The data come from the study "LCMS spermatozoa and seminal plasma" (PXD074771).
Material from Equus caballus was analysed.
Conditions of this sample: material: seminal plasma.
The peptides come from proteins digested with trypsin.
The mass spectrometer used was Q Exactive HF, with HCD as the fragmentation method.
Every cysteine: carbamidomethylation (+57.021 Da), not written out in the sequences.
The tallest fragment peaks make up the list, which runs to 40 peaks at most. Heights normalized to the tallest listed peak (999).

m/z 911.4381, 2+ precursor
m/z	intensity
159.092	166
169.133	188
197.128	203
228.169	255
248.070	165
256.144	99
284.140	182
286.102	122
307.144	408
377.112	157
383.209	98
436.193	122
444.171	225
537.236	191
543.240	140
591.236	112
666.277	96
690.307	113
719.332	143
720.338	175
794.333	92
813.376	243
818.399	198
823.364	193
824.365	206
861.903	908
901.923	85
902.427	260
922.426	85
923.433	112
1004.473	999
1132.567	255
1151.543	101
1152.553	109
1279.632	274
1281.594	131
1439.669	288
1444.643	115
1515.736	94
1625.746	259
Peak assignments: 307.144 y2, 537.236 y4, 666.277 y5, 794.333 y6, 1004.473 y8, 1132.567 y9, 1279.632 y10, 1439.669 y11, 720.338 y11^2+, 1625.746 y12, 813.376 y12^2+, 861.903 y13^2+, 197.128 b2, 383.209 b3, 543.240 b4, 690.307 b5, 818.399 b6, 1515.736 b12, 169.133 a2, 902.427 prec-H2O^2+, 256.144 internal PW-CO, 284.140 internal PW, 444.171 internal PWC, 591.236 internal PWCF, 719.332 internal PWCFK, 159.092 W immonium
Interpretation: VPWCFKPLQETECK, probability 0.99
Modified residues: only the fixed ones; Elemental formula: C82H124N20O23S2; Calculated mass: 1820.8590 Da; Precursor mass error: +1.5 ppm; Share of listed intensity explained: 77%; Bonds covered: 10 of 13; Protein match: Trefoil factor 3 (TFF3, F7DVQ8); Position in protein: 66-79